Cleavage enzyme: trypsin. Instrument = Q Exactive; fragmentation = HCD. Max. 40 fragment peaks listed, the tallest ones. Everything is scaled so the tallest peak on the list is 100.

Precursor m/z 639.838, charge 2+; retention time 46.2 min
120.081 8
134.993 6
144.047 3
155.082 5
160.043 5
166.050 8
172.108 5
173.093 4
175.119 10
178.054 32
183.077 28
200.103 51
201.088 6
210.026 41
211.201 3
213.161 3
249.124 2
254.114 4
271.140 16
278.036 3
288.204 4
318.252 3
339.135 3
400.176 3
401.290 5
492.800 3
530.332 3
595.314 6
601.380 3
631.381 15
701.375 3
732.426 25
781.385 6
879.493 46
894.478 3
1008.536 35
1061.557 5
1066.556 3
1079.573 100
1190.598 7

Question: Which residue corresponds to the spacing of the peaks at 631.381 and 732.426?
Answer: Gap: 101.045 | Match: threonine (T) | Residue mass: 101.048

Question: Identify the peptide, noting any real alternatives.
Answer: AQAEFTTEILR
Assignment confidence: 0.99
Close rivals: n/a

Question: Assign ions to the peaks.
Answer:
immonium F: 120.081
a2: 172.108
AE-CO internal: 173.093
y1: 175.119
b2-NH3: 183.077
b2: 200.103
AE internal: 201.088
FT internal: 249.124
b3-NH3: 254.114
b3: 271.140
y2: 288.204
y3: 401.290
y4: 530.332
y10-H2O^2+: 595.314
y5: 631.381
y6: 732.426
y7: 879.493
y8: 1008.536
y9-H2O: 1061.557
y9: 1079.573
y10-NH3: 1190.598

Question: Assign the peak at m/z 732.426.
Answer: Ion: y6. m/z: 732.426. Corresponds to the last 6 residues (TTEILR), charge 1+.

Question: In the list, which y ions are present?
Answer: y1, y2, y3, y4, y5, y6, y7, y8 and y9.

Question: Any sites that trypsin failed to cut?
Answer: Zero.

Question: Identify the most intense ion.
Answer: At m/z 1079.573: y9, corresponding to the last 9 residues (AEFTTEILR), charge 1+.